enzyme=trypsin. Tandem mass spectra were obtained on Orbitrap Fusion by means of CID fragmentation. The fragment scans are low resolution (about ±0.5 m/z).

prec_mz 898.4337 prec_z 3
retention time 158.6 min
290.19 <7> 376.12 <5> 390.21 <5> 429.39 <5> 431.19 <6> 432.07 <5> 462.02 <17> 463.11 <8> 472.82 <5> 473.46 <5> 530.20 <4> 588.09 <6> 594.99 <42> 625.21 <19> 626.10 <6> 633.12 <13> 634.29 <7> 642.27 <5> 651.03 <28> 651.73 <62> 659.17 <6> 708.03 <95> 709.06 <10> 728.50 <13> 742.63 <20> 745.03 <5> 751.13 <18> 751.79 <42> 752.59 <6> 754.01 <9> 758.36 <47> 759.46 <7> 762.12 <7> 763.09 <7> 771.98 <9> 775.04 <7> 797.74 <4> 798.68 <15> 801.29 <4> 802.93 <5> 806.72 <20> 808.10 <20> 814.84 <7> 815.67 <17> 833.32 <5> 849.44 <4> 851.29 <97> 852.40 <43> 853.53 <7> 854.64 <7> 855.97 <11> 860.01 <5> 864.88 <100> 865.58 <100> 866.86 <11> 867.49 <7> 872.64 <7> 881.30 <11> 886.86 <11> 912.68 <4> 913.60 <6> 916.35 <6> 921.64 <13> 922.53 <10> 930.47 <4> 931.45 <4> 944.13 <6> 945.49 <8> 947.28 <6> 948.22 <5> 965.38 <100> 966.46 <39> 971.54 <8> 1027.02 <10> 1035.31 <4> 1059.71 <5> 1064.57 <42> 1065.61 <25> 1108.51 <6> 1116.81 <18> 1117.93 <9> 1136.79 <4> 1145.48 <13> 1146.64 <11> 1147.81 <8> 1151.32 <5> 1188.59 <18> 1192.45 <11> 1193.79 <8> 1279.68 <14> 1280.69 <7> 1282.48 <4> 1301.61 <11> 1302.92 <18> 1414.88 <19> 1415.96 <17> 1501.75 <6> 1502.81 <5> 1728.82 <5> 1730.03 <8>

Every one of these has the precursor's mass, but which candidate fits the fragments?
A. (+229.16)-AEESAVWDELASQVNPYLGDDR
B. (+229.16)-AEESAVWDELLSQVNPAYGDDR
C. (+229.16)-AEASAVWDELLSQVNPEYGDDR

Answer C: (+229.16)-AEASAVWDELLSQVNPEYGDDR.

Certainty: secure, 99%
Assignments: 290.19 = y2+; 462.02 = y4+; 594.99 = b9++; 625.21 = y5+; 626.10 = y5+ isotope; 708.03 = b11++; 742.63 = b12-H2O++; 751.79 = b12++; 758.36 = b6+; 759.46 = b6+ isotope; 815.67 = b13++; 833.32 = y7-H2O+; 851.29 = y7+; 852.40 = y7+ isotope; 855.97 = b14-H2O++; 864.88 = b14++; 866.86 = y15-NH3++ or y15-H2O++; 947.28 = y8-H2O+; 948.22 = y8-H2O+ isotope; 965.38 = y8+; 966.46 = y8+ isotope; 1064.57 = y9+; 1065.61 = y9+ isotope; 1116.81 = b18++; 1145.48 = b19++; 1188.59 = b9+; 1192.45 = y10+; 1193.79 = b20-H2O++; 1301.61 = b10+; 1501.75 = b12+; 1502.81 = b12+ isotope; 1728.82 = b14+